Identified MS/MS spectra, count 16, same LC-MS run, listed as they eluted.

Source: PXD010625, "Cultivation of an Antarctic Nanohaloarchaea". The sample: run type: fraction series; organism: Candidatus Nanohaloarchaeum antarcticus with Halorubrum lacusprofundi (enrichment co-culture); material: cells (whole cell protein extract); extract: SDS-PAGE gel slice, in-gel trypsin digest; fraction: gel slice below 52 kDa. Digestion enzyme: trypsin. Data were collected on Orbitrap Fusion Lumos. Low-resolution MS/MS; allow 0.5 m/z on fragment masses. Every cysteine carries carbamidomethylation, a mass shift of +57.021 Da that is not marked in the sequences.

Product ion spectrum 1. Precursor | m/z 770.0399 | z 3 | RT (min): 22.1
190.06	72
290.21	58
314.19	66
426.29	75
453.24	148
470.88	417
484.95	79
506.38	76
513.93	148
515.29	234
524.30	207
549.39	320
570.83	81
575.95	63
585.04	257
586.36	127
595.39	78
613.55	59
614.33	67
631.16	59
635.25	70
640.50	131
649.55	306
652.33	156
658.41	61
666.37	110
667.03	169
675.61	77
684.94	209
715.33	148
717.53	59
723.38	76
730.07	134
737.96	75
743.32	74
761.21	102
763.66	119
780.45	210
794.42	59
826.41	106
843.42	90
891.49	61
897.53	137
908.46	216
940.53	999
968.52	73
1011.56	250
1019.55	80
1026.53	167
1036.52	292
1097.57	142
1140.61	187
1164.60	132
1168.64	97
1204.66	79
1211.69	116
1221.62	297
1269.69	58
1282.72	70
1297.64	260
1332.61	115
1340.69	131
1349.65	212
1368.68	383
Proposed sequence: RKEPEEGAEAAEAPQEAPAEAK
Probability: 0.99
Labelled peaks: y5 = 515.29, y6 = 586.36, y7 = 715.33, y8 = 843.42, y9 = 940.53, y9(2+) = 470.88, y10 = 1011.56, y10(2+) = 506.38, y11 = 1140.61, y11(2+) = 570.83, y12 = 1211.69, y13 = 1282.72, b8 = 897.53, b9 = 1026.53, b9(2+) = 513.93, b10 = 1097.57, b10(2+) = 549.39, b11 = 1168.64, b11(2+) = 585.04, b12 = 1297.64, b12(2+) = 649.55, b13 = 1368.68, b13(2+) = 684.94, b11-H2O(2+) = 575.95, b12-H2O(2+) or b5 = 640.50

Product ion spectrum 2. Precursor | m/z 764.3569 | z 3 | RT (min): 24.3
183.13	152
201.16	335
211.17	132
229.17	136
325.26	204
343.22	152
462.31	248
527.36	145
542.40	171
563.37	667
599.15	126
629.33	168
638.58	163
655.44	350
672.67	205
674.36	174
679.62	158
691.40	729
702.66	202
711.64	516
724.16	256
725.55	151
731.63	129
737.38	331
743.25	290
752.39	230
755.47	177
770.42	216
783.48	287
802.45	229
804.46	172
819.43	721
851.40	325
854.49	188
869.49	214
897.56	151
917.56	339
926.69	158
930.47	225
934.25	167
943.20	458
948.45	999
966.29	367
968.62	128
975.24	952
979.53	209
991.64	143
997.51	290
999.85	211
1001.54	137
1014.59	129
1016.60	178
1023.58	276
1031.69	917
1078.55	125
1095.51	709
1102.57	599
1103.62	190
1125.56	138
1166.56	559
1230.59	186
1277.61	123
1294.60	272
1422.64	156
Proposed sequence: EVNPSKDVQQAM[+15.9949]EQQTSAER
Probability: 0.99
Labelled peaks: y4 = 462.31, y6 = 691.40, y7 = 819.43, y8 = 948.45, y9 = 1095.51, y10 = 1166.56, y11 = 1294.60, y12 = 1422.64, y12(2+) = 711.64, y16(2+) = 926.69, y17(2+) = 975.24, b2 = 229.17, b3 = 343.22, b5 = 527.36, b6 = 655.44, b7 = 770.42, b8 = 869.49, b9 = 997.51, b10 = 1125.56, b11(2+) = 599.15, b12(2+) = 672.67, y6-NH3 = 674.36, y7-NH3 = 802.45, y8-H2O = 930.47, y9-NH3 = 1078.55, y11-NH3 = 1277.61, b2-H2O = 211.17, b3-H2O = 325.26, b8-H2O = 851.40, b9-H2O = 979.53, a2 = 201.16, y5 or b10(2+) = 563.37, b7-H2O or y13-H2O(2+) = 752.39

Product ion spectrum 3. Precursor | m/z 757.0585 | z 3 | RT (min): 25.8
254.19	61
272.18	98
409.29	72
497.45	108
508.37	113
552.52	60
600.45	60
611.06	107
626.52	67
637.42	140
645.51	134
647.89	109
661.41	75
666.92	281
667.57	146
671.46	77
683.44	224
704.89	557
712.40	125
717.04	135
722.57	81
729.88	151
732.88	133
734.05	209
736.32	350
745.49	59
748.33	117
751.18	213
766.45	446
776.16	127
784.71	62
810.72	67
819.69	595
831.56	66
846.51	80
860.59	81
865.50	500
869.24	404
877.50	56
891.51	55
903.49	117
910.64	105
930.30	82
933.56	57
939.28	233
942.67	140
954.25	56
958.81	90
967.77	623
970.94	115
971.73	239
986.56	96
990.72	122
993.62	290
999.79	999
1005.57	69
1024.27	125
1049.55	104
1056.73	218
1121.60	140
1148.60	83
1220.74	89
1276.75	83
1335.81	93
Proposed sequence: ASLGGM[+15.9949]VSSKDVQKVEEVHPR
Probability: 0.99
Labelled peaks: y3 = 409.29, y4 = 508.37, y5 = 637.42, y6 = 766.45, y7 = 865.50, y8 = 993.62, y8(2+) = 497.45, y9 = 1121.60, y10 = 1220.74, y10(2+) = 611.06, y11 = 1335.81, y12(2+) = 732.88, y13(2+) = 776.16, y14(2+) = 819.69, y15(2+) = 869.24, y16(2+) = 942.67, y17(2+) = 970.94, y17(3+) = 647.89, b11 = 1049.55, b12 = 1148.60, b13 = 1276.75, y6-H2O = 748.33, y14-H2O(2+) = 810.72, y16-H2O(2+) = 933.56, y2 or b3 = 272.18, y18(3+) or b19(3+) = 666.92, b19-H2O(2+) or y18-H2O(2+) = 990.72, y18(2+) or b19(2+) = 999.79, precursor-H2O(3+) = 751.18

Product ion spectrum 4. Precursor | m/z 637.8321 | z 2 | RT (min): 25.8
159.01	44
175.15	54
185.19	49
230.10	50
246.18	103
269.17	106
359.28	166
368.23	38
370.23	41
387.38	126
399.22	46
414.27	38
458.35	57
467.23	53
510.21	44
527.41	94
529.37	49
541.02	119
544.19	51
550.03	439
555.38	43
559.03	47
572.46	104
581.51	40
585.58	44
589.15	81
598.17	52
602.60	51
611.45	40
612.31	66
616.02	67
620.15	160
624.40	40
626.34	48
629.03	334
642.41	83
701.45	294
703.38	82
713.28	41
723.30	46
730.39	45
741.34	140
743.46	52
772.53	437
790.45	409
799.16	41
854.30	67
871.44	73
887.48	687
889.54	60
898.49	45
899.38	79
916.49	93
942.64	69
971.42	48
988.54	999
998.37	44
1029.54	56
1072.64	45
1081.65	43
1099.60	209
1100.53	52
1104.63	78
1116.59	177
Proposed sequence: GTQTDAENVIVK
Probability: 0.99
Labelled peaks: y2 = 246.18, y3 = 359.28, y4 = 458.35, y5 = 572.46, y6 = 701.45, y7 = 772.53, y8 = 887.48, y9 = 988.54, y10 = 1116.59, b2 = 159.01, b7 = 703.38, b9 = 916.49, b10 = 1029.54, y5-NH3 = 555.38, y10-NH3 = 1099.60, y10-H2O(2+) = 550.03, b3-H2O = 269.17, b4-H2O = 370.23, b9-H2O = 898.49, b9-NH3 = 899.38, precursor-H2O(2+) = 629.03

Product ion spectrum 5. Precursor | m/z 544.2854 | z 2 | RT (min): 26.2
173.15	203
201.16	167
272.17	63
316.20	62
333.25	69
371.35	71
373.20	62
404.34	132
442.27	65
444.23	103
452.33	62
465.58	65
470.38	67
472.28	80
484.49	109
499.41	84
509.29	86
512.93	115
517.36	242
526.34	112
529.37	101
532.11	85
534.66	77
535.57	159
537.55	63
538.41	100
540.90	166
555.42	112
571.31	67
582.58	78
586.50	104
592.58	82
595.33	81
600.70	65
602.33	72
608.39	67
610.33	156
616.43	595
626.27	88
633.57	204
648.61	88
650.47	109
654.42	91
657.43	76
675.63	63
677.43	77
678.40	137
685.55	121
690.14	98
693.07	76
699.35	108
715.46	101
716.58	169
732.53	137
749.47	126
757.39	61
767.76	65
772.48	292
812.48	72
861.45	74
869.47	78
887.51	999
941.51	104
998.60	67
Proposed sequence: AEDGVVLAADK
Probability: 0.99
Labelled peaks: y3 = 333.25, y4 = 404.34, y5 = 517.36, y6 = 616.43, y7 = 715.46, y8 = 772.48, y9 = 887.51, b2 = 201.16, b4 = 373.20, b5 = 472.28, b6 = 571.31, b10 = 941.51, y9-H2O = 869.47, y10-H2O = 998.60, a2 = 173.15, a5 or y9(2+) = 444.23, precursor-H2O(2+) = 535.57

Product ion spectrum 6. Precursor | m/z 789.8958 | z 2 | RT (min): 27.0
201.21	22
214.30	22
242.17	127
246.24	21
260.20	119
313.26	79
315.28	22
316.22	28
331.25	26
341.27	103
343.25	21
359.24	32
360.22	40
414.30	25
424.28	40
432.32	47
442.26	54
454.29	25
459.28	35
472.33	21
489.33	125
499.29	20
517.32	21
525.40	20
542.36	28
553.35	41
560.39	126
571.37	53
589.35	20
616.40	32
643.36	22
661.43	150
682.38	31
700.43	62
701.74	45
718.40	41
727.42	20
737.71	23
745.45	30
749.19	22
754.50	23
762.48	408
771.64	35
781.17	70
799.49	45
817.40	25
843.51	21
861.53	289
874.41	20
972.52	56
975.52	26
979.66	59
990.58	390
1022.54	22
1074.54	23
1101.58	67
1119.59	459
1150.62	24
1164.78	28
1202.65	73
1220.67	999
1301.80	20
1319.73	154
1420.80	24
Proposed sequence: TGTVTEEVTTAGGEVK
Probability: 0.99
Labelled peaks: y2 = 246.24, y5 = 489.33, y6 = 560.39, y7 = 661.43, y8 = 762.48, y9 = 861.53, y10 = 990.58, y11 = 1119.59, y12 = 1220.67, y13 = 1319.73, y14 = 1420.80, b3 = 260.20, b4 = 359.24, b6 = 589.35, b7 = 718.40, b8 = 817.40, y4-H2O = 414.30, y5-NH3 = 472.33, y6-H2O = 542.36, y7-H2O = 643.36, y8-NH3 = 745.45, y9-H2O = 843.51, y10-H2O = 972.52, y11-H2O = 1101.58, y12-H2O = 1202.65, y13-H2O = 1301.80, b3-H2O = 242.17, b4-H2O = 341.27, b5-H2O = 442.26, b6-H2O = 571.37, b7-H2O = 700.43, b8-H2O = 799.49, a4 = 331.25

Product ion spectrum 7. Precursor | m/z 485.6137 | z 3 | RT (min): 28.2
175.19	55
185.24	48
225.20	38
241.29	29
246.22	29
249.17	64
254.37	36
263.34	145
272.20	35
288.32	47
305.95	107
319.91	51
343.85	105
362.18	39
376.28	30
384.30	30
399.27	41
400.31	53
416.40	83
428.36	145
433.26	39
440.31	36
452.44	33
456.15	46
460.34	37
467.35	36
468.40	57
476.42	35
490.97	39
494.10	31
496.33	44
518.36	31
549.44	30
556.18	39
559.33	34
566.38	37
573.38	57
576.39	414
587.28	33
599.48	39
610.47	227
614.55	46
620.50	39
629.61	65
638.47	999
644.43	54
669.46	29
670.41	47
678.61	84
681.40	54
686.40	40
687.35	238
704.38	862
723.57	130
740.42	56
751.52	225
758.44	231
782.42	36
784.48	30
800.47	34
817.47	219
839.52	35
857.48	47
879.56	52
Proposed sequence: LRGTPLIQCQIR
Probability: 0.99
Labelled peaks: y1 = 175.19, y2 = 288.32, y3 = 416.40, y4 = 576.39, y5 = 704.38, y6 = 817.47, b4 = 428.36, b5(2+) = 263.34, b6 = 638.47, b7 = 751.52, b7(2+) = 376.28, b8 = 879.56, b8(2+) = 440.31, y3-NH3 = 399.27, y4-NH3 = 559.33, y5-H2O = 686.40, y5-NH3 = 687.35, a6 = 610.47, a7 = 723.57

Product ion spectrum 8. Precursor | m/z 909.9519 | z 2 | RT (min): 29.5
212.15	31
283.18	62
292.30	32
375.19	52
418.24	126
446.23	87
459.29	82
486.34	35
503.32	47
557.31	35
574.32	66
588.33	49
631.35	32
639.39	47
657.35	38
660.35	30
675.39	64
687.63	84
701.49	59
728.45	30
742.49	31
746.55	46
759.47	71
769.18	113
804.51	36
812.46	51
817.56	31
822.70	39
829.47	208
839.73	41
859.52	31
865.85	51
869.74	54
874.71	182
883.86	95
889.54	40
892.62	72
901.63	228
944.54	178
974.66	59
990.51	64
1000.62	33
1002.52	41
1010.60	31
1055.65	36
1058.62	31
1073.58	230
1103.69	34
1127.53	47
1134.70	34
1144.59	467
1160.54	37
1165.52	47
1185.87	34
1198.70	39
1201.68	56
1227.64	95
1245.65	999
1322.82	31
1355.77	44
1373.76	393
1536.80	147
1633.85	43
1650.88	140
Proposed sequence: APNYKTAEDQLEAAAAR
Probability: 0.99
Labelled peaks: y5 = 459.29, y6 = 588.33, y7 = 701.49, y8 = 829.47, y9 = 944.54, y10 = 1073.58, y11 = 1144.59, y12 = 1245.65, y13 = 1373.76, y13(2+) = 687.63, y14 = 1536.80, y14(2+) = 769.18, y15 = 1650.88, y16(2+) = 874.71, b3 = 283.18, b4 = 446.23, b5 = 574.32, b6 = 675.39, b7 = 746.55, b9 = 990.51, y8-NH3 = 812.46, y10-H2O = 1055.65, y11-NH3 = 1127.53, y12-H2O = 1227.64, y13-H2O = 1355.77, y15-NH3 = 1633.85, b5-NH3 = 557.31, b6-H2O = 657.35, b7-H2O = 728.45, a4 = 418.24

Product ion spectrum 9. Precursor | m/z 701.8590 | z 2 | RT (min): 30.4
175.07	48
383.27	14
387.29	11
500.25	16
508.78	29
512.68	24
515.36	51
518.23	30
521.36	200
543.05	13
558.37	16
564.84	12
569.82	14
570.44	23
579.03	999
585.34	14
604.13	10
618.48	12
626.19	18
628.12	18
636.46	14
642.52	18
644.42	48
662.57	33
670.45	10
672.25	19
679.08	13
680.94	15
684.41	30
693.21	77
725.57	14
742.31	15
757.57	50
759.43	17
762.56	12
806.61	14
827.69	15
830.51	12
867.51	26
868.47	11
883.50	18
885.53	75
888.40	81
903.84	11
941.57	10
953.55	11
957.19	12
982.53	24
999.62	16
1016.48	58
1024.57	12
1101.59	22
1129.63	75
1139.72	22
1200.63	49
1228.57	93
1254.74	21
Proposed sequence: MDDRQIEQLVR
Probability: 0.99
Labelled peaks: y1 = 175.07, y4 = 515.36, y5 = 644.42, y6 = 757.57, y7 = 885.53, y8(2+) = 521.36, y9(2+) = 579.03, b4 = 518.23, b7 = 888.40, b8 = 1016.48, b8(2+) = 508.78, b9 = 1129.63, b10 = 1228.57, y7-H2O = 867.51, y9-NH3 = 1139.72, y10-NH3 = 1254.74, a9 = 1101.59, a10 = 1200.63

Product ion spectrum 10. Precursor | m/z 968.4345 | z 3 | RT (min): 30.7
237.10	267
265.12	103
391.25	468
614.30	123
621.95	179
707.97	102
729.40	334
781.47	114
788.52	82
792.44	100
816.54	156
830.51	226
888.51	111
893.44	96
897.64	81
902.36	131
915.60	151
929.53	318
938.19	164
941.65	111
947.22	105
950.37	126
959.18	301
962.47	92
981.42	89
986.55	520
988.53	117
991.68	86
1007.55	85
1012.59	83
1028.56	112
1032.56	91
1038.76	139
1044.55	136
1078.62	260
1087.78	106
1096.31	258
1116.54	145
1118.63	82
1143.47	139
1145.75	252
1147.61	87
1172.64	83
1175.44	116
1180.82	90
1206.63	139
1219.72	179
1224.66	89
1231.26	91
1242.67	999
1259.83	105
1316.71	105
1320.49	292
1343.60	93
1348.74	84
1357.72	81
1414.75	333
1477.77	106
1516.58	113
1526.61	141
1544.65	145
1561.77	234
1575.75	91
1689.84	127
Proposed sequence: TYYDAVDNSANGAFGDPTDVTPEKAER
Probability: 0.99
Labelled peaks: y6 = 729.40, y7 = 830.51, y8 = 929.53, y9 = 1044.55, y11 = 1242.67, y11(2+) = 621.95, y12 = 1357.72, y13 = 1414.75, y13(2+) = 707.97, y14 = 1561.77, y14(2+) = 781.47, y16 = 1689.84, y17(2+) = 902.36, y18(2+) = 938.19, y19(2+) = 981.42, y20(2+) = 1038.76, y21(2+) = 1096.31, y25(2+) = 1320.49, b2 = 265.12, b5 = 614.30, y11-H2O = 1224.66, y17-H2O(2+) = 893.44, b20-H2O(2+) = 1028.56, a2 = 237.10, y22(2+) or y10 = 1145.75, precursor-H2O(3+) = 962.47

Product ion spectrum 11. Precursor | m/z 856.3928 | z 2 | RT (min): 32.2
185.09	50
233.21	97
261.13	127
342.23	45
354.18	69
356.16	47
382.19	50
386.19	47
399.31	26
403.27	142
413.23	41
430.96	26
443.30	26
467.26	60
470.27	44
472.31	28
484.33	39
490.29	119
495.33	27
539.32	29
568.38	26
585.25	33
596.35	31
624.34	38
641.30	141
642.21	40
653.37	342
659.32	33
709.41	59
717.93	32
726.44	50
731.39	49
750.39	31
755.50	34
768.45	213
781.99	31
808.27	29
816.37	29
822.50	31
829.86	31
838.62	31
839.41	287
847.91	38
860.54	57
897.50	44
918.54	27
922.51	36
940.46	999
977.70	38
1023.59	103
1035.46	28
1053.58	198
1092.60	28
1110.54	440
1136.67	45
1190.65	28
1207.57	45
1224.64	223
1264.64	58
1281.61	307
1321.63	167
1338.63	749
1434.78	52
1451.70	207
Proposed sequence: EMLGGNGITADYSPMR
Probability: 0.99
Labelled peaks: y3 = 403.27, y4 = 490.29, y5 = 653.37, y6 = 768.45, y7 = 839.41, y8 = 940.46, y9 = 1053.58, y10 = 1110.54, y11 = 1224.64, y12 = 1281.61, y13 = 1338.63, y14 = 1451.70, y14(2+) = 726.44, b2 = 261.13, b7 = 659.32, y3-NH3 = 386.19, y4-H2O = 472.31, y6-H2O = 750.39, y8-H2O = 922.51, y9-H2O = 1035.46, y10-H2O = 1092.60, y11-NH3 = 1207.57, y12-NH3 = 1264.64, y13-NH3 = 1321.63, y14-NH3 = 1434.78, b3-H2O = 356.16, b4-H2O = 413.23, b5-H2O = 470.27, b6-NH3 = 585.25, b7-H2O = 641.30, b8-NH3 = 755.50, a2 = 233.21

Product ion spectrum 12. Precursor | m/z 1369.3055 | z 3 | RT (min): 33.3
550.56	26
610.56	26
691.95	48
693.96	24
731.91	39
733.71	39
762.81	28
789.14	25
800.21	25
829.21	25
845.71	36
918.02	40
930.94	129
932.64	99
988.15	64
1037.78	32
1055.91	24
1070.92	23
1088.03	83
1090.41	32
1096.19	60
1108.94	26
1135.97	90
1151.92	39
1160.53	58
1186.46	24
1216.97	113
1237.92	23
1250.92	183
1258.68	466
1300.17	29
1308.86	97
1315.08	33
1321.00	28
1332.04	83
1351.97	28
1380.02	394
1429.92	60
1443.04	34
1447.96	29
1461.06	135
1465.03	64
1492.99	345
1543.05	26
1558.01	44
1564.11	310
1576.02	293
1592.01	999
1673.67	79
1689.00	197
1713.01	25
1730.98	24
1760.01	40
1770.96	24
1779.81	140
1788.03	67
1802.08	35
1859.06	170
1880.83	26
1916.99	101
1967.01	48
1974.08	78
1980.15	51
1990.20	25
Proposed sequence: AAEATESGRFDDEIVPVETDDGLIDEDEGIRPDTTAEK
Probability: 0.95
Labelled peaks: y10 = 1088.03, y11 = 1216.97, y12 = 1332.04, y13 = 1461.06, y14 = 1576.02, y16 = 1802.08, y17 = 1859.06, b11 = 1135.97, b12 = 1250.92, b13 = 1380.02, b14 = 1492.99, b15 = 1592.01, b17 = 1788.03, b18 = 1916.99, b31(2+) = 1673.67, b35(2+) = 1880.83, y10-NH3 = 1070.92, y13-H2O = 1443.04, y14-H2O = 1558.01, a15 = 1564.11, y15 or b16 = 1689.00

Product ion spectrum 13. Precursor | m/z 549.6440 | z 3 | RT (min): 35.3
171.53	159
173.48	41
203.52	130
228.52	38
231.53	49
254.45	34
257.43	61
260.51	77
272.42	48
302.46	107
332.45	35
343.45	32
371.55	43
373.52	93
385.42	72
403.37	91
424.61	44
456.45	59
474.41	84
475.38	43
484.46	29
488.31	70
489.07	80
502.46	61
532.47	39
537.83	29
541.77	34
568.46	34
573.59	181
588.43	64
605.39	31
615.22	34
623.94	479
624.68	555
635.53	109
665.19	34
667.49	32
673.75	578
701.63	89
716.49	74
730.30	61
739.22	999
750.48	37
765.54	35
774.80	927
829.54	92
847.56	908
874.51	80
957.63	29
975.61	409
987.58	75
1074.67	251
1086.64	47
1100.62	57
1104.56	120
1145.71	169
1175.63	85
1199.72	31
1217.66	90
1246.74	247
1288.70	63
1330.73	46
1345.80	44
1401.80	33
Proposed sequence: VAMVTAVKPDFDILK
Probability: 0.99
Labelled peaks: y3 = 373.52, y5 = 635.53, y6 = 750.48, y7 = 847.56, y7(2+) = 424.61, y8 = 975.61, y9 = 1074.67, y9(2+) = 537.83, y10 = 1145.71, y11 = 1246.74, y11(2+) = 623.94, y12 = 1345.80, y12(2+) = 673.75, y13(2+) = 739.22, y14(2+) = 774.80, b3 = 302.46, b5 = 502.46, y7-H2O = 829.54, y8-H2O = 957.63, b5-H2O = 484.46, a5 = 474.41, y10(2+) or b6 = 573.59

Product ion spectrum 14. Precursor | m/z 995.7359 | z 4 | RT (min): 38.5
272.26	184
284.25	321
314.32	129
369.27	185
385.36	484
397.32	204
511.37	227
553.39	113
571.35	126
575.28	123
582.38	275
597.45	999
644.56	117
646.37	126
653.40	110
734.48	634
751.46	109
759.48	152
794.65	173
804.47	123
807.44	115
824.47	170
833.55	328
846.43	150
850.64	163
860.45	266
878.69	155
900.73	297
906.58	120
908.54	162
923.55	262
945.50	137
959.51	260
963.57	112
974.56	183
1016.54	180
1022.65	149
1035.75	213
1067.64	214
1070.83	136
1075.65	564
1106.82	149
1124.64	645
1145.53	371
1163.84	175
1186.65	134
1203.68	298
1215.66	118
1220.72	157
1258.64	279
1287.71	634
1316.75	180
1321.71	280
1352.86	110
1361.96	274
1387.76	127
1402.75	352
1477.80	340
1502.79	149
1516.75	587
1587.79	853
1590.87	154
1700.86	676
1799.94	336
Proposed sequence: IAEAADCEVGELPGEINAAGNVVLANDYGAYVHPDLPR
Probability: 0.99
Labelled peaks: y2 = 272.26, y3 = 385.36, y5 = 597.45, y6 = 734.48, y7 = 833.55, y9 = 1067.64, y10 = 1124.64, y11 = 1287.71, y11(2+) = 644.56, y12 = 1402.75, y13 = 1516.75, y14 = 1587.79, y14(2+) = 794.65, y15 = 1700.86, y16 = 1799.94, y16(2+) = 900.73, y19(2+) = 1035.75, y21(2+) = 1106.82, y22(2+) = 1163.84, y26(2+) = 1361.96, y26(3+) = 908.54, b3 = 314.32, b6 = 571.35, b8 = 860.45, b9 = 959.51, b10 = 1016.54, b11 = 1145.53, b12 = 1258.64, y26-H2O(2+) = 1352.86, b6-H2O = 553.39

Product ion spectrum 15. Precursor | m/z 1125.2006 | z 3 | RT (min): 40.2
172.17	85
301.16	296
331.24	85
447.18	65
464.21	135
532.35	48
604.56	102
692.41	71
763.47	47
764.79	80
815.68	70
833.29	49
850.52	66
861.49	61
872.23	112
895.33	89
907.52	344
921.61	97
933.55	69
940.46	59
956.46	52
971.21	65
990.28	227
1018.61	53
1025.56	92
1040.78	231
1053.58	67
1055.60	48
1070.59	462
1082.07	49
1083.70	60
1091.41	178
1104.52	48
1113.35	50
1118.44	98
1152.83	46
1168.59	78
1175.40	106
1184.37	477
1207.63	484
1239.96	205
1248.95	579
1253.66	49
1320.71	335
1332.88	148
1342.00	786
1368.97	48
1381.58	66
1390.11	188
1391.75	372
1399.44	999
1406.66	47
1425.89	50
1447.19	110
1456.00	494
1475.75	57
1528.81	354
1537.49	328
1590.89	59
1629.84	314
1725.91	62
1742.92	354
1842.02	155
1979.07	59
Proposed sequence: NGEYLDWEDATTHVLTHALHYGSGVFEGVR
Probability: 0.99
Labelled peaks: y3 = 331.24, y7 = 763.47, y8 = 850.52, y9 = 907.52, y10 = 1070.59, y11 = 1207.63, y11(2+) = 604.56, y12 = 1320.71, y13 = 1391.75, y14 = 1528.81, y14(2+) = 764.79, y15 = 1629.84, y15(2+) = 815.68, y16 = 1742.92, y16(2+) = 872.23, y17 = 1842.02, y17(2+) = 921.61, y18 = 1979.07, y18(2+) = 990.28, y19(2+) = 1040.78, y20(2+) = 1091.41, y22(2+) = 1184.37, y23(2+) = 1248.95, y24(2+) = 1342.00, y25(2+) = 1399.44, y26(2+) = 1456.00, y27(2+) = 1537.49, y27(3+) = 1025.56, b2 = 172.17, b3 = 301.16, b4 = 464.21, b6 = 692.41, b20(2+) = 1152.83, y10-NH3 = 1053.58, y16-NH3 = 1725.91, y20-H2O(2+) = 1082.07, y24-H2O(2+) = 1332.88, y25-H2O(2+) = 1390.11, b4-NH3 = 447.18, b7-NH3 = 861.49, b9-H2O = 1104.52, b18-H2O(2+) = 1018.61, b22-H2O(2+) = 1253.66, y22-H2O(2+) or b10-H2O = 1175.40, y23-H2O(2+) or y23-NH3(2+) = 1239.96, y26-NH3(2+) or y26-H2O(2+) = 1447.19

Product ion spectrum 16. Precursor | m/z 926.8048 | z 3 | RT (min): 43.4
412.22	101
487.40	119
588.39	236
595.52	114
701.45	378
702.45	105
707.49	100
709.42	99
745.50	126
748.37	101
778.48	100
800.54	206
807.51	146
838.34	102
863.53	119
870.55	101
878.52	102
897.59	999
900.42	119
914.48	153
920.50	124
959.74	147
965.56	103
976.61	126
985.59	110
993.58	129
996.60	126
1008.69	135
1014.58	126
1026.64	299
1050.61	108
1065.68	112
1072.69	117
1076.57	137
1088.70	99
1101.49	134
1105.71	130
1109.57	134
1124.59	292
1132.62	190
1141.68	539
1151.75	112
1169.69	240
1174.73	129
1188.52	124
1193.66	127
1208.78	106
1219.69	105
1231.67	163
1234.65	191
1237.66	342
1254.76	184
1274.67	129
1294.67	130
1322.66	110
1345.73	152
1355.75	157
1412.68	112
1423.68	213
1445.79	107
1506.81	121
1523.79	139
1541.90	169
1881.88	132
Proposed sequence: ADMIEGLEHQIGETLDEPVLTALQR
Probability: 0.99
Labelled peaks: y4 = 487.40, y5 = 588.39, y6 = 701.45, y7 = 800.54, y8 = 897.59, y9 = 1026.64, y10 = 1141.68, y11 = 1254.76, y12 = 1355.75, y14 = 1541.90, y21(2+) = 1174.73, b9 = 996.60, b10 = 1124.59, b11 = 1237.66, b12 = 1294.67, b13 = 1423.68, b17 = 1881.88, y9-H2O = 1008.69, y19-H2O(2+) = 1072.69, b11-H2O = 1219.69, y6 M+1 = 702.45